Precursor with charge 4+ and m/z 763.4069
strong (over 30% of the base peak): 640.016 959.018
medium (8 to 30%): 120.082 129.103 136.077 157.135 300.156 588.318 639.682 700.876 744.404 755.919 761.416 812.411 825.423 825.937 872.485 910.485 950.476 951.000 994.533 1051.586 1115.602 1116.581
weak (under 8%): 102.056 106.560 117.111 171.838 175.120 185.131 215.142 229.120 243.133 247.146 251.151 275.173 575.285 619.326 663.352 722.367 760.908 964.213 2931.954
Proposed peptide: LADFGAFVEIAPGIEGLIHVSEMSHVRR [high]
Chemical formula: C137H216N38O39S
Theoretical neutral mass: 3049.5808 Da
Bonds covered: 13 of 27
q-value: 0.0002
Protein match: 30S ribosomal protein S1 (C3Y92_12240, A0A4P6HRL5)
Position in protein: 302-329
Residues the ladder does not order: L1-A2, F4-A6, F7-V8, G16-I18, H19-R27
Peak annotations:
  102.056 imm. E
  120.082 imm. F
  157.135 a2
  175.120 y1
  185.131 b2
  215.142 int EI-CO
  229.120 int VE
  243.133 int EI
  247.146 int FV
  251.151 int IH
  300.156 b3
  575.285 b6
  588.318 y15+++
  619.326 y10++
  639.682 y17+++
  640.016 y17+++ iso1
  663.352 y18+++
  760.908 y13++
  825.423 y14++
  910.485 y16++
  950.476 b9
  959.018 y17++
  994.533 y18++
  1115.602 y20++
  1116.581 b11-H2O

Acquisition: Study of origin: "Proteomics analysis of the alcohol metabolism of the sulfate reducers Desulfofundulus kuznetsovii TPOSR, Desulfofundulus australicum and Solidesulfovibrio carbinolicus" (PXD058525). Recorded for this sample: material: cells; genotype: wild type; treatment: electron donor: ethanol; dose: 20 mM; medium: sulfate basal medium with cobalt and vitamin B12; time: mid-exponential phase. Enzyme: trypsin. The fragmentation method was HCD, and the measurements were made on Orbitrap Exploris 480.